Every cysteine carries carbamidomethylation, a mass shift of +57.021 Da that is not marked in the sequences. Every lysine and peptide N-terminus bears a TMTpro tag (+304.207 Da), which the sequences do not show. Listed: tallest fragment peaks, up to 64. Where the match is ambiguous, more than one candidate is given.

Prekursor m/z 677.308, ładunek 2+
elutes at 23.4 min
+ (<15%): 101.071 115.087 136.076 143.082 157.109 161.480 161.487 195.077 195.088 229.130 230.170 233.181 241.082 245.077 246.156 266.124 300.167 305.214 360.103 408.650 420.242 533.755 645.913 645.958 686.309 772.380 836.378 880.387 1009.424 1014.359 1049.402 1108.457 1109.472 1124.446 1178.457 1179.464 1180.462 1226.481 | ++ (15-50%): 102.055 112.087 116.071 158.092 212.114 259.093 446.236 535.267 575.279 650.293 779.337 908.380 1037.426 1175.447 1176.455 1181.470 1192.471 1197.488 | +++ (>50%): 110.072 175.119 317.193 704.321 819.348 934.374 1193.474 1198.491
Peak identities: 175.12 = y1; 704.32 = y6; 819.35 = y7; 934.37 = y8; 317.19 = y3; 779.34 = b4; 446.24 = y4; 650.29 = b3; 158.09 = y1-NH3; 575.28 = y5; 102.06 = imm(E); 908.38 = b5; 259.09 = int EE; 1037.43 = b6; 535.27 = b2; 112.09 = imm(R-NH3); 115.09 = int AA-CO; 229.13 = y2-NH3; 246.16 = y2; 300.17 = y3-NH3; 143.08 = int AA; 420.24 = b1; 241.08 = int EE-H2O; 686.31 = y6-H2O; 245.08 = int DE; 880.39 = a5; 305.21 = cleaved tag; 360.10 = int DDE; 1009.42 = a6; 1108.46 = b7; 157.11 = y1-H2O
Assignment: DDDEEEAAR
How sure: 99%
Neutral mass: 1352.601 Da

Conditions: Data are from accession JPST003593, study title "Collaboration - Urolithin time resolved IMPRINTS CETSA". The sample comes from Homo sapiens. Experimental condition: strain: HEK293; material: cells; fraction: 2. Digestion of the proteins employed trypsin. Spectra were recorded on Q Exactive using HCD fragmentation.